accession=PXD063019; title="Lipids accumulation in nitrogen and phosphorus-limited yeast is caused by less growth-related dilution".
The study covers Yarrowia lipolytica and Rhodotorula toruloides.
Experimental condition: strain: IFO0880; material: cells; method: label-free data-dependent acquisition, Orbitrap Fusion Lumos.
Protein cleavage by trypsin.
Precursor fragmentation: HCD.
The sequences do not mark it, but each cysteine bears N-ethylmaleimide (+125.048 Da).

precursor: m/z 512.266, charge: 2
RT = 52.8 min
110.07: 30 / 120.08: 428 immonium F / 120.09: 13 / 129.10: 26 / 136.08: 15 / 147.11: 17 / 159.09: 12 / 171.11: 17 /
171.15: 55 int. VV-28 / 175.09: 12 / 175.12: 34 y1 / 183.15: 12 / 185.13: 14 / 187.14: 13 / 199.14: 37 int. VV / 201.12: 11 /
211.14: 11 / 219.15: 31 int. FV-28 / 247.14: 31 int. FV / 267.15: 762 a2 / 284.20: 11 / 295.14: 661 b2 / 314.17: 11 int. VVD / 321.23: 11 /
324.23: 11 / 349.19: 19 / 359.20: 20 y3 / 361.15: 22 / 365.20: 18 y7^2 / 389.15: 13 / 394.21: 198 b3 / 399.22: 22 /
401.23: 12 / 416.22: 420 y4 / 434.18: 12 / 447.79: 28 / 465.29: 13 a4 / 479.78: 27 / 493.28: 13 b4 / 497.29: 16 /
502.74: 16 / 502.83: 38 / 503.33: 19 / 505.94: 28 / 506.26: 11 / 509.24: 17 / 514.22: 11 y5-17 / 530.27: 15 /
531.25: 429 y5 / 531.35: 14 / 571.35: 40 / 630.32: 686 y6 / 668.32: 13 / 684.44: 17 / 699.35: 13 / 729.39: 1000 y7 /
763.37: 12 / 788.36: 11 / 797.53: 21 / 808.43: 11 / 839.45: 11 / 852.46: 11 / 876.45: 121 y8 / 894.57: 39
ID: FFVVDGPSR
Conf.: firm
Next best: nothing close
PTMs: none | Bond coverage: 7 of 8 | Neutral mass: 1022.517 Da | Residues whose order the peaks leave open: P7-S8